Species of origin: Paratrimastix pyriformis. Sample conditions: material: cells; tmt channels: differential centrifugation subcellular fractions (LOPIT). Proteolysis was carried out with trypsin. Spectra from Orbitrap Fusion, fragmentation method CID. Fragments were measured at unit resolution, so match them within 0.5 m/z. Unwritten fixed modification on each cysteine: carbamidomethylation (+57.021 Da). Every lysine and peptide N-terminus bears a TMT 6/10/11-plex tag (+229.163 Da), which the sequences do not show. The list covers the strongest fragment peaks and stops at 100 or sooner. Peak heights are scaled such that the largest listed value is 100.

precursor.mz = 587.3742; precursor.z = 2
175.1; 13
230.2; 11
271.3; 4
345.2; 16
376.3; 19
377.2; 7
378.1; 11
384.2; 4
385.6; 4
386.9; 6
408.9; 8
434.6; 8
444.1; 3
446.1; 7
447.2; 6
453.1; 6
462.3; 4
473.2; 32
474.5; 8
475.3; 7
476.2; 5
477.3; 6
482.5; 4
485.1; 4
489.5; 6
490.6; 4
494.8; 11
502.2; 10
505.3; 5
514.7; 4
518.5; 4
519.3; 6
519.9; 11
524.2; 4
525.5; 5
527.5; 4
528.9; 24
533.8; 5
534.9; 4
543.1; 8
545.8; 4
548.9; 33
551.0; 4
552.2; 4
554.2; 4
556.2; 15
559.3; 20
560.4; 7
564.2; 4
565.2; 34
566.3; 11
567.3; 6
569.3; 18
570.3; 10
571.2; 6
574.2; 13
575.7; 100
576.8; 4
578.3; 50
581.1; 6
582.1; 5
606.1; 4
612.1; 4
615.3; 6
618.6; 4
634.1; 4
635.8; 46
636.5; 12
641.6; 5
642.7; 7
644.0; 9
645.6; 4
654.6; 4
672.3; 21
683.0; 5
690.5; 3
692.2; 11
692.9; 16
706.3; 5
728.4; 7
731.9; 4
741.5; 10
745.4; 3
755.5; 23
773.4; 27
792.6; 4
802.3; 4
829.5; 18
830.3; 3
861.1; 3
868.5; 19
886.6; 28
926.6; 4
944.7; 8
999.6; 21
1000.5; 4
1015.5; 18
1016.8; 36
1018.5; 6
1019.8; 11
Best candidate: DTLLTILR [0.99]
Calculated mass: 1172.7332 Da | Explained intensity: 26% | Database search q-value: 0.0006 | Species: Paratrimastix pyriformis | Neutral mass: 1172.734 Da | Order not shown by the fragments: none
Assigned peaks: {"578.3": "precursor-H2O++", "886.6": "b6", "773.4": "b5", "755.5": "b5-H2O", "999.6": "b7", "672.3": "b4", "559.3": "b3", "868.5": "b6-H2O", "829.5": "y7", "345.2": "b1", "175.1": "y1", "502.2": "y4", "560.4": "b3 M+1", "728.4": "y6", "384.2": "y3-NH3", "1000.5": "b7 M+1", "830.3": "y7 M+1"}